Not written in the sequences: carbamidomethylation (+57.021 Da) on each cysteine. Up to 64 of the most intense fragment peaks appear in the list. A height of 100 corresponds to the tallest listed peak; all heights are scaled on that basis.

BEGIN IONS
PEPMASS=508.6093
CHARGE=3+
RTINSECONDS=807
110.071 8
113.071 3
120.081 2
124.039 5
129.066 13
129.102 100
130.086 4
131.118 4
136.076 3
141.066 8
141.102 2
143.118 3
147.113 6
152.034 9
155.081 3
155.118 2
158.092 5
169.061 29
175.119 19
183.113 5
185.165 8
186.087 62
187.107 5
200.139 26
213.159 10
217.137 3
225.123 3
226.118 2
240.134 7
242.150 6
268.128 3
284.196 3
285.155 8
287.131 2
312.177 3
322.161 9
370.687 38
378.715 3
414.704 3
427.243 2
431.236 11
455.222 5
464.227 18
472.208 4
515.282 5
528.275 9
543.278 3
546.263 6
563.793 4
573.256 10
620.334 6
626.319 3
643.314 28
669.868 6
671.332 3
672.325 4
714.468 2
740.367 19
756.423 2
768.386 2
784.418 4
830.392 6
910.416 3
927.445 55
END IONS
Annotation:
110.071: Imm-H
155.081: internal PG
158.092: a2
169.061: b2-NH3
175.119: y1
185.165: internal VL-CO
186.087: b2
200.139: internal AK
213.159: internal VL
268.128: b3-NH3
284.196: internal VLA
285.155: b3
287.131: y4++
312.177: y2
455.222: y8-H2O++
464.227: y8++
472.208: y3
528.275: y9++
563.793: y10++
573.256: y4
620.334: y11++
669.868: y12++
672.325: y5
830.392: y7
910.416: y8-NH3
927.445: y8
What it could be:
  GQVLAKPGTVTCHR (99%)
Calculated monoisotopic mass: 1522.8038 Da
Precursor error: +1.5 ppm
Backbone bonds with an ion: 11 of 13
Precursor neutral mass: 1522.806 Da

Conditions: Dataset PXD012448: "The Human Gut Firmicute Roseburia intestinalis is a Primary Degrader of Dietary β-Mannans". The material is from Roseburia intestinalis L1-82. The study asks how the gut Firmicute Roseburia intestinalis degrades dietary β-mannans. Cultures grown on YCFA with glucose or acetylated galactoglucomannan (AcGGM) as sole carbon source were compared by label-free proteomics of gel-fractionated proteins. The digesting enzyme was trypsin. Instrument and fragmentation method: Q Exactive, HCD.